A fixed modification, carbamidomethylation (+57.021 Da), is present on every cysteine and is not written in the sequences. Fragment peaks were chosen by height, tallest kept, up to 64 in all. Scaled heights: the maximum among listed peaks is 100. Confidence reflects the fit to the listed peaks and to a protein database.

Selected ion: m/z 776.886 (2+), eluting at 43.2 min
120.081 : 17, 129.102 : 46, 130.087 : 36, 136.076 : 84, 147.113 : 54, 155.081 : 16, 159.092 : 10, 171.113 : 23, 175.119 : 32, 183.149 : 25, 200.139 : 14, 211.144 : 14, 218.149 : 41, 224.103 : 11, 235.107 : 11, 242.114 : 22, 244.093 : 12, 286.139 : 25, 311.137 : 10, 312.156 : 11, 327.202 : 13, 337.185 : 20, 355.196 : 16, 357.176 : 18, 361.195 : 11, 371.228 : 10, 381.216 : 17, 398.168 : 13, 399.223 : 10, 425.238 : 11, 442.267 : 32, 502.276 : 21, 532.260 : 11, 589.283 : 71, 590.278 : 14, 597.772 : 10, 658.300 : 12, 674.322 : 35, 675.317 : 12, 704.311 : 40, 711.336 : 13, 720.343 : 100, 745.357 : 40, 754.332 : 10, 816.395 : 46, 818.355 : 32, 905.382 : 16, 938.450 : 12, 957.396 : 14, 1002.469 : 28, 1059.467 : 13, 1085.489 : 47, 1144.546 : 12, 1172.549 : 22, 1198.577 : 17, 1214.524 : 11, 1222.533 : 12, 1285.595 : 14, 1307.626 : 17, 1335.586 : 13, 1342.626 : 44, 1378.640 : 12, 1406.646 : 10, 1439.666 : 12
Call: LPGSIGYVEYAYAK and a sodium ion in place of a proton (+21.982 Da), position not fixed by the fragments
Est. probability: 90%
Precursor neutral mass: 1551.757 Da
Fragment ions:
120.081 : 17 "n/a", 129.102 : 46 "y1-H2O+", 130.087 : 36 "y1-NH3+", 136.076 : 84 "imm. Y", 147.113 : 54 "y1+", 155.081 : 16 "internal PG", 159.092 : 10 "n/a", 171.113 : 23 "internal IG", 175.119 : 32 "n/a", 183.149 : 25 "a2+", 200.139 : 14 "y2-H2O+", 211.144 : 14 "b2+", 218.149 : 41 "y2+", 224.103 : 11 "internal PGS-H2O", 235.107 : 11 "internal YA", 242.114 : 22 "internal PGS", 244.093 : 12 "n/a", 286.139 : 25 "n/a", 311.137 : 10 "n/a", 312.156 : 11 "n/a", 327.202 : 13 "a4+", 337.185 : 20 "b4-H2O+", 355.196 : 16 "b4+", 357.176 : 18 "n/a", 361.195 : 11 "n/a", 371.228 : 10 "n/a", 381.216 : 17 "y3+", 398.168 : 13 "internal YAY", 399.223 : 10 "n/a", 425.238 : 11 "n/a", 442.267 : 32 "n/a", 502.276 : 21 "n/a", 532.260 : 11 "n/a", 589.283 : 71 "n/a", 590.278 : 14 "n/a", 597.772 : 10 "n/a", 658.300 : 12 "n/a", 674.322 : 35 "n/a", 675.317 : 12 "n/a", 704.311 : 40 "n/a", 711.336 : 13 "y13-H2O++", 720.343 : 100 "y13++", 745.357 : 40 "n/a", 754.332 : 10 "n/a", 816.395 : 46 "n/a", 818.355 : 32 "n/a", 905.382 : 16 "n/a", 938.450 : 12 "b9+", 957.396 : 14 "n/a", 1002.469 : 28 "n/a", 1059.467 : 13 "n/a", 1085.489 : 47 "y9+", 1144.546 : 12 "n/a", 1172.549 : 22 "b11+", 1198.577 : 17 "y10+", 1214.524 : 11 "n/a", 1222.533 : 12 "n/a", 1285.595 : 14 "y11+", 1307.626 : 17 "n/a", 1335.586 : 13 "n/a", 1342.626 : 44 "y12+", 1378.640 : 12 "n/a", 1406.646 : 10 "b13+", 1439.666 : 12 "y13+"

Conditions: enzyme=trypsin. Instrument: Q Exactive; fragmentation: HCD.